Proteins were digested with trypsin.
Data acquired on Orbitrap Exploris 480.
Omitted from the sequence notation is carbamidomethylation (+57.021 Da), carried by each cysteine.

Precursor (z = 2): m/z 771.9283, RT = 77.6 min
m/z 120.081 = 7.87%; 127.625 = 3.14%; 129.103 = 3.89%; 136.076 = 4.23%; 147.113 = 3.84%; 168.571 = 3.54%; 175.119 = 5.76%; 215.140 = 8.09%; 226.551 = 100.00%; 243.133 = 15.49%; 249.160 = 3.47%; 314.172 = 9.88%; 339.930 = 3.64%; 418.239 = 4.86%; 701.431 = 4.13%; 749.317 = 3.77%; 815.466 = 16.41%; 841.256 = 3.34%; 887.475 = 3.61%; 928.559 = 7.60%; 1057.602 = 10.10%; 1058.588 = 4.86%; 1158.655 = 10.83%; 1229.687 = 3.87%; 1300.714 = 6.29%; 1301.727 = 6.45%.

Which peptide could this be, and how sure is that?
LEAATELNGLISGVR
Chance of being right: 0.99

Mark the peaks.
y1 (175.119); a2 (215.140); b2 (243.133); b3 (314.172); y4 (418.239); y7 (701.431); y9 (928.559); y10 (1057.602); y11 (1158.655); y12 (1229.687); y13 (1300.714); y13 isotope (1301.727)

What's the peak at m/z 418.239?
The identity of the m/z 418.239 peak is y4: the last 4 residues (SGVR), charge 1+.

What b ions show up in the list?
b2 and b3.

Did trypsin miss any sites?
It has none.